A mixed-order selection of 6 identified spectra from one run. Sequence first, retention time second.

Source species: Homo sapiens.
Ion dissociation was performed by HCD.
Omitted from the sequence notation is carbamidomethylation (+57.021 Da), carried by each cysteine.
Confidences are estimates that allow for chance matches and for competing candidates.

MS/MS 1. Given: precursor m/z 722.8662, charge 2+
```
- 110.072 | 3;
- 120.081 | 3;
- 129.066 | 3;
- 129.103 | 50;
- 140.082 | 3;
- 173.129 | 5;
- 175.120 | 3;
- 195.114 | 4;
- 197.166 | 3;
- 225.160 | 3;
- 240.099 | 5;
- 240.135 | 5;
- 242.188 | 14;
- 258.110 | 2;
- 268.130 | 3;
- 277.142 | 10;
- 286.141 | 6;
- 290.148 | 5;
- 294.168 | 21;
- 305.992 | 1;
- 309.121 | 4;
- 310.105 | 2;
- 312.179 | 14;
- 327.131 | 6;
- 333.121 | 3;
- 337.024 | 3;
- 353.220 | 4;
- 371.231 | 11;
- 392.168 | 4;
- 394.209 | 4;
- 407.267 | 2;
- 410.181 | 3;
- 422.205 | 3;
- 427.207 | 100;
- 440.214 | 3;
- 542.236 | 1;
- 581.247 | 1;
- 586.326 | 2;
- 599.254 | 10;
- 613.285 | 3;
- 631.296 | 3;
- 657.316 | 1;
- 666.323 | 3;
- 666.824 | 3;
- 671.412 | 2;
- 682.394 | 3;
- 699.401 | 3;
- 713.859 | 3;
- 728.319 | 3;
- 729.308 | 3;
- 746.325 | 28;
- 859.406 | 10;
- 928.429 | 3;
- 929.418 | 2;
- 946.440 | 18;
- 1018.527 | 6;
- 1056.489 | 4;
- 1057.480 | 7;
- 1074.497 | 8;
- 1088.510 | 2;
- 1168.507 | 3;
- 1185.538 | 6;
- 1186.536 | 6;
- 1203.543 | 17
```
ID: LKEQSIFGDHRD
Conf.: 0.99
Other candidates: none in contention
Fragment ions:
290.148	y2
427.207	y3
542.236	y4
599.254	y5
746.325	y6
859.406	y7
946.440	y8
1074.497	y9
1203.543	y10
666.323	y11²⁺
242.188	b2
371.231	b3
586.326	b5
699.401	b6
1018.527	b9
410.181	y3-NH3
581.247	y5-H2O
728.319	y6-H2O
928.429	y8-H2O
929.418	y8-NH3
1056.489	y9-H2O
1057.480	y9-NH3
1185.538	y10-H2O
657.316	y11-H2O²⁺
225.160	b2-NH3
353.220	b3-H2O
671.412	a6
713.859	precursor-H2O²⁺
240.099	int EQ-H2O
258.110	int EQ
294.168	int HR
110.072	Imm-H
120.081	Imm-F
666.824	y11²⁺ isotope
1186.536	y10-H2O isotope
Elution time: 30.7 minutes

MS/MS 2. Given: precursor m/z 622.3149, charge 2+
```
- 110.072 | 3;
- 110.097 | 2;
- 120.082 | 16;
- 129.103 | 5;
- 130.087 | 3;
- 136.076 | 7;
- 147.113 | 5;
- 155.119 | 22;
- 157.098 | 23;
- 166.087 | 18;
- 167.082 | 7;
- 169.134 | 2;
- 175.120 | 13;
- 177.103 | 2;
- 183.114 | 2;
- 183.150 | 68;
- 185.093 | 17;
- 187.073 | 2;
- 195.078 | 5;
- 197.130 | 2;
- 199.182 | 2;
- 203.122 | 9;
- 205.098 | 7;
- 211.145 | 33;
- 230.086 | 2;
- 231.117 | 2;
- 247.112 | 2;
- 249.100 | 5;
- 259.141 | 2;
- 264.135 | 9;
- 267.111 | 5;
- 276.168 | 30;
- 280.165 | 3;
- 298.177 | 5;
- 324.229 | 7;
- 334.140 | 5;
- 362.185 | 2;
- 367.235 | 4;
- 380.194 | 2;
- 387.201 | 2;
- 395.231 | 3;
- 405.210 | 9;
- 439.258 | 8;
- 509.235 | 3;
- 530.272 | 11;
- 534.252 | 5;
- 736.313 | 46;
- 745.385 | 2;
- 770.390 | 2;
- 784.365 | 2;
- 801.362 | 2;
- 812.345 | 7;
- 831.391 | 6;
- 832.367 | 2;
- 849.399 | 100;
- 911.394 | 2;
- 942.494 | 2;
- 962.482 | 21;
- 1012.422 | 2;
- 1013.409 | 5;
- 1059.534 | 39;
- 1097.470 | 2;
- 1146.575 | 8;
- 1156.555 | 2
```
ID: PSPILDSEETR
Conf.: 0.99
Other candidates: none in contention
Fragment ions:
175.120	y1
276.168	y2
405.210	y3
534.252	y4
736.313	y6
849.399	y7
962.482	y8
1059.534	y9
530.272	y9²⁺
1146.575	y10
185.093	b2
395.231	b4
259.141	y2-NH3
387.201	y3-H2O
831.391	y7-H2O
832.367	y7-NH3
167.082	b2-H2O
264.135	b3-H2O
157.098	a2
367.235	a4
183.150	int PI-CO
211.145	int PI
280.165	int SPI-H2O
298.177	int SPI
324.229	int PIL
439.258	int PILD
Elution time: 46.5 minutes

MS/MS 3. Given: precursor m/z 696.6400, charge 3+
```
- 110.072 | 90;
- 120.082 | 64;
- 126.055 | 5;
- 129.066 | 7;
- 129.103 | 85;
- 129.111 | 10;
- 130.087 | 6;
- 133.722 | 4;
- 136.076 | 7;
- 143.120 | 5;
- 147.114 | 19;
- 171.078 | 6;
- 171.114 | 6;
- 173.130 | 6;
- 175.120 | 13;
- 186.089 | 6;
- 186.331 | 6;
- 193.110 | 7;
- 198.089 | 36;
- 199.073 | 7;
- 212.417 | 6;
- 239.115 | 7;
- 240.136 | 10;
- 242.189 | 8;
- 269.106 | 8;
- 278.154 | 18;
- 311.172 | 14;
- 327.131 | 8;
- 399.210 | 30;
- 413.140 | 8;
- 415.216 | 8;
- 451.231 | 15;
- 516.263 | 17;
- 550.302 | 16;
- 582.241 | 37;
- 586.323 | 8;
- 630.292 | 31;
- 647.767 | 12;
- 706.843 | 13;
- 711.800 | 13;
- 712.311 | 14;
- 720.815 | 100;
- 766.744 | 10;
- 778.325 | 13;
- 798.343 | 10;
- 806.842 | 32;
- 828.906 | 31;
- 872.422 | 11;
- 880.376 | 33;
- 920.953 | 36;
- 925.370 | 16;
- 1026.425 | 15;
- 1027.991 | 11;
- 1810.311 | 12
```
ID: QSIFGDHRDEEEETHMK
Conf.: 0.90
Other candidates: none in contention
Fragment ions:
147.114	y1
278.154	y2
415.216	y3
516.263	y4
720.815	y11²⁺
778.325	y12²⁺
806.842	y13²⁺
880.376	y14²⁺
129.103	y1-H2O
130.087	y1-NH3
198.089	b2-H2O
199.073	b2-NH3
311.172	b3-H2O
630.292	b6-H2O
239.115	int TH
269.106	int HM
110.072	Imm-H
120.082	Imm-F
Elution time: 31.0 minutes

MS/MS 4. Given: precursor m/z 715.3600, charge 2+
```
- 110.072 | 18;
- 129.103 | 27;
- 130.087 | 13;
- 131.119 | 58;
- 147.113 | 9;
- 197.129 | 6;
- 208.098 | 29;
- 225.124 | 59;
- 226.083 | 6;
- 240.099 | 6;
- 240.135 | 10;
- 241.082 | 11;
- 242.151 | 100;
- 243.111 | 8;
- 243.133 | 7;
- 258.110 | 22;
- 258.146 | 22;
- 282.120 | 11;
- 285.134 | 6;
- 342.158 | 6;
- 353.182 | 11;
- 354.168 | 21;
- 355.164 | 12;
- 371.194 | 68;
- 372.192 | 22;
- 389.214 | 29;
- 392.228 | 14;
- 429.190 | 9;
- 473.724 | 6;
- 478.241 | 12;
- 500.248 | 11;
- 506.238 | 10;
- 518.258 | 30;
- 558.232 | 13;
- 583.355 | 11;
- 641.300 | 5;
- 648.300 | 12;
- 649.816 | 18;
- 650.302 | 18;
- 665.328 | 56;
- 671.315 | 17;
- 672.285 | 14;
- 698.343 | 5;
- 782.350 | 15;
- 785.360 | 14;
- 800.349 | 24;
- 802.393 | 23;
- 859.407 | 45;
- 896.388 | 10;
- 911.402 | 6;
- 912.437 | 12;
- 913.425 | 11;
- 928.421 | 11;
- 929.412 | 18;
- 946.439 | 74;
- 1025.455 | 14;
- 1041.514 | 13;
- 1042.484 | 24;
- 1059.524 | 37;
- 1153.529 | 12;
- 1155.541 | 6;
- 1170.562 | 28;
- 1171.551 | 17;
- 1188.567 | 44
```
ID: LQELSGHFENQK
Conf.: 0.99
Other candidates: none in contention
Fragment ions:
147.113	y1
389.214	y3
518.258	y4
665.328	y5
802.393	y6
859.407	y7
946.439	y8
473.724	y8²⁺
1059.524	y9
1188.567	y10
242.151	b2
371.194	b3
1155.541	b10
129.103	y1-H2O
130.087	y1-NH3
258.146	y2-NH3
372.192	y3-NH3
500.248	y4-H2O
648.300	y5-NH3
785.360	y6-NH3
928.421	y8-H2O
929.412	y8-NH3
1170.562	y10-H2O
1171.551	y10-NH3
649.816	y11-H2O²⁺
650.302	y11-NH3²⁺
225.124	b2-NH3
353.182	b3-H2O
354.168	b3-NH3
240.099	int QE-H2O
243.111	int NQ
243.133	int EL
258.110	int QE
282.120	int SGH
285.134	int HF
342.158	int GHF
429.190	int SGHF
110.072	Imm-H
Elution time: 30.3 minutes

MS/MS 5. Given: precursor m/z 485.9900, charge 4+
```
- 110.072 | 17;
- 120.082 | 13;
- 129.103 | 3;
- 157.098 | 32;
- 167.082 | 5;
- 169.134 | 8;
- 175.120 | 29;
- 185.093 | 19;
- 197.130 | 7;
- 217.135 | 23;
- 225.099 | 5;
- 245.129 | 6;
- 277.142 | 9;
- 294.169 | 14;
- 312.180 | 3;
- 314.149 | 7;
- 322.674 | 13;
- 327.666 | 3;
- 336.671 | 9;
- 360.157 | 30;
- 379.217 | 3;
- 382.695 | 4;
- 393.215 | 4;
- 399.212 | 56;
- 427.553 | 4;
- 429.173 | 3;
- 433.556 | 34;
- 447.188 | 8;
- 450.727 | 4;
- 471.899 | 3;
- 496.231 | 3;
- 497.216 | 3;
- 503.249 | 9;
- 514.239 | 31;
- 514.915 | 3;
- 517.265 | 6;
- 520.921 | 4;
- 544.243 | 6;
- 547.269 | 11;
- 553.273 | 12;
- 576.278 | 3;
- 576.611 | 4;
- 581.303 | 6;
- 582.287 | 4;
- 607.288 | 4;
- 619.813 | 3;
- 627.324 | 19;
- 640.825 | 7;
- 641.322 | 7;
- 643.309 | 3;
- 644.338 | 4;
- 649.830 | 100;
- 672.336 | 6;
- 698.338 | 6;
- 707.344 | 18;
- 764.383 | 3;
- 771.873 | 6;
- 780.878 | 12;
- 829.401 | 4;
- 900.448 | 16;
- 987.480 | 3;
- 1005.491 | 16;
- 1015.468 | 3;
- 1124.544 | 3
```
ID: VPSPFN[+0.9840]HRPGSHLDSHR
Conf.: 0.90
Other candidates: none in contention
Fragment ions:
175.120	y1
312.180	y2
399.212	y3
514.239	y4
627.324	y5
764.383	y6
382.695	y6²⁺
1005.491	y9
503.249	y9²⁺
581.303	y10²⁺
649.830	y11²⁺
433.556	y11³⁺
707.344	y12²⁺
471.899	y12³⁺
780.878	y13²⁺
520.921	y13³⁺
829.401	y14²⁺
553.273	y14³⁺
582.287	y15³⁺
197.130	b2
643.309	b6
517.265	b9²⁺
771.873	b14²⁺
294.169	y2-H2O
496.231	y4-H2O
497.216	y4-NH3
987.480	y9-H2O
640.825	y11-H2O²⁺
641.322	y11-NH3²⁺
698.338	y12-H2O²⁺
169.134	a2
157.098	int PS-CO
167.082	int PS-H2O
185.093	int PS
217.135	int PF-CO
225.099	int SH
245.129	int PF
360.157	int PFN[+0.9840]
447.188	int SPFN[+0.9840]
544.243	int PSPFN[+0.9840]
607.288	int PGSHLD
110.072	Imm-H
120.082	Imm-F
Elution time: 28.1 minutes

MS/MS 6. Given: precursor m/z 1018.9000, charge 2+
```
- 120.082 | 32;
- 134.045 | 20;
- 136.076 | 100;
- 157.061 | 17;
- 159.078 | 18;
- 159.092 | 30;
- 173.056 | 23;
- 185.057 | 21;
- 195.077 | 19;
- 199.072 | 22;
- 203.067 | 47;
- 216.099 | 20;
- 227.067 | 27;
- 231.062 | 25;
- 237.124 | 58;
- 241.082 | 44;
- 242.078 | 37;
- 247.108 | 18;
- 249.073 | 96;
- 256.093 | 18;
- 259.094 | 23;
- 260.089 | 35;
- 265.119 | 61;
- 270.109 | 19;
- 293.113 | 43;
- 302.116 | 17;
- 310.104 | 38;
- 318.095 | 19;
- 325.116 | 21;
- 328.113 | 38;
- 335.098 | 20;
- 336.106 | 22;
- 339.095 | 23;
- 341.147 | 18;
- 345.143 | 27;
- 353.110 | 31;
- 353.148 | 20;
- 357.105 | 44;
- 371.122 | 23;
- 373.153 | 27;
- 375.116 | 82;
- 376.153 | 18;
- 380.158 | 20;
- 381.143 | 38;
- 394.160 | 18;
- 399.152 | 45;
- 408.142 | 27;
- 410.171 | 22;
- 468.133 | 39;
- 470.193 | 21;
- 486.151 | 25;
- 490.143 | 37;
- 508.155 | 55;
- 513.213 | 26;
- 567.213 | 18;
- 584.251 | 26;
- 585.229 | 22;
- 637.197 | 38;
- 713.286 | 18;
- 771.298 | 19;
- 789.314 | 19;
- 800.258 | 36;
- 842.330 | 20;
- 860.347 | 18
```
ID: EESAADWALYTYEDGSDD
Conf.: 0.99
Other candidates: none in contention
Fragment ions:
134.045	y1
249.073	y2
336.106	y3
508.155	y5
637.197	y6
800.258	y7
259.094	b2
789.314	b7
860.347	b8
231.062	y2-H2O
318.095	y3-H2O
375.116	y4-H2O
490.143	y5-H2O
241.082	b2-H2O
328.113	b3-H2O
399.152	b4-H2O
470.193	b5-H2O
771.298	b7-H2O
842.330	b8-H2O
159.078	int SA
173.056	int DG
185.057	int SD-H2O
203.067	int SD
237.124	int YT-CO
242.078	int DGS-H2O
247.108	int YT-H2O
260.089	int DGS
265.119	int YT
293.113	int YE
302.116	int DW
345.143	int SAAD
373.153	int ADW
376.153	int TYE-H2O
394.160	int TYE
408.142	int YED
136.076	Imm-Y
159.092	Imm-W
Elution time: 50.7 minutes